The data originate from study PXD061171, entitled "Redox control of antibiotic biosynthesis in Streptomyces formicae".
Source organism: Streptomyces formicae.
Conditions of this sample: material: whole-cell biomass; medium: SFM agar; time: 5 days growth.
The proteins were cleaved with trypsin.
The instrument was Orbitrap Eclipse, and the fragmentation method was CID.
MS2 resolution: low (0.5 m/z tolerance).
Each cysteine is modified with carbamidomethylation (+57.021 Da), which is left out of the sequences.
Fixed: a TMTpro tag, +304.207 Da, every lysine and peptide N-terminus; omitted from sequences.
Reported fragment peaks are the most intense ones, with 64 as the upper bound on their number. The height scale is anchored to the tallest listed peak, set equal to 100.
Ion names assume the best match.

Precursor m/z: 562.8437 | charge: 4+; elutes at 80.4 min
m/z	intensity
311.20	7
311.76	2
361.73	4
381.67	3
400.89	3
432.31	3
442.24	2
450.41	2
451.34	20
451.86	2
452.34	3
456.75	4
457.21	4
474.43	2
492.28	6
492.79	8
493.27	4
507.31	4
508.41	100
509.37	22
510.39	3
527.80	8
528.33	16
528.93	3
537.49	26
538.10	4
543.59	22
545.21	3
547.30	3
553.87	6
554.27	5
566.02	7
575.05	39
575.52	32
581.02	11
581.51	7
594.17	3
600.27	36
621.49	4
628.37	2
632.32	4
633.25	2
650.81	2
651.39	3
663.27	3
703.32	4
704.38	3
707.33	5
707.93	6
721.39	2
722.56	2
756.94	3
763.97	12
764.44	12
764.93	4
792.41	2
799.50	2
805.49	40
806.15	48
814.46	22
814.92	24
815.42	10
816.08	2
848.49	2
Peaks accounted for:
m/z 451.34: y1 +K
m/z 508.41: y2 +G
m/z 621.49: y3 +L
m/z 581.02: y8++
m/z 663.27: b3 +TEQ
m/z 764.44: b11++
m/z 814.92: b12++ +T
m/z 805.49: b12-H2O++
m/z 507.31: a2
m/z 509.37: y2 isotope
Matches:
#1 TEQVGIRPDILTLGK - very high
Modified residues: only the fixed ones; Calculated mass: 2247.3448 Da; Error: +0.4 ppm; Intensity explained: 36%; Bonds covered: 6 of 14; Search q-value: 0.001; Protein: Acetylornithine aminotransferase (KY5_0302, A0A291Q0Q5); Organism: Streptomyces formicae; Measured neutral mass: 2247.346 Da; Residues the ladder does not order: T1-Q3, V4-R7, P8-L11